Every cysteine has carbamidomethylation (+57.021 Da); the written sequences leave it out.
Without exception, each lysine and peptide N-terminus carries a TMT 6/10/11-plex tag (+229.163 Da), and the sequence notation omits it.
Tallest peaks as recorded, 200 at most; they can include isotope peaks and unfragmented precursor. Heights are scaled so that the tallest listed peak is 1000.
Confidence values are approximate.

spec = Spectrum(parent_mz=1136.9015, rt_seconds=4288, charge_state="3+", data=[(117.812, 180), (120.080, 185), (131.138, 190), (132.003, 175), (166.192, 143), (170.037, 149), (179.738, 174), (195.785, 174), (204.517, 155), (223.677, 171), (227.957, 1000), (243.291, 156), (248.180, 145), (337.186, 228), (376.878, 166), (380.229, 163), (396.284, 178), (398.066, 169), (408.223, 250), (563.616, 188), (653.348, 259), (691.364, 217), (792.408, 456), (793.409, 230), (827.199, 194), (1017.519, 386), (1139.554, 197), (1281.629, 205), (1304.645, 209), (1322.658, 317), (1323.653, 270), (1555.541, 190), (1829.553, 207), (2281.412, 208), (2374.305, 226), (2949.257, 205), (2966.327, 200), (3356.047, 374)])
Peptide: FDAQTPGAFGTPPAAAANAAAAAAAAGTDNHVQR [uncertain, 60%]
What each peak is:
mz,ion
653.348,y5
1139.554,y11
1281.629,y13
691.364,b4
792.408,b5
1017.519,b8
1322.658,b11
1304.645,b11-H2O
337.186,int. PPAA
408.223,int. PPAAA
120.080,immonium F
131.138,reporter ion
793.409,b5 M+1
1323.653,b11 M+1

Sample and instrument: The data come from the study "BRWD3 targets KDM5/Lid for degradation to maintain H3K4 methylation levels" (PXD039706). Species of origin: Drosophila melanogaster. Recorded for this sample: material: embryos; time: 18-24 h after egg laying; extract: anti-HA immunoprecipitation; mixed conditions: BRWD3-HA IP and Oregon-R control IP, 3 replicates each. Peptides were generated by digestion with trypsin. How were the spectra acquired? On Orbitrap Fusion, using HCD.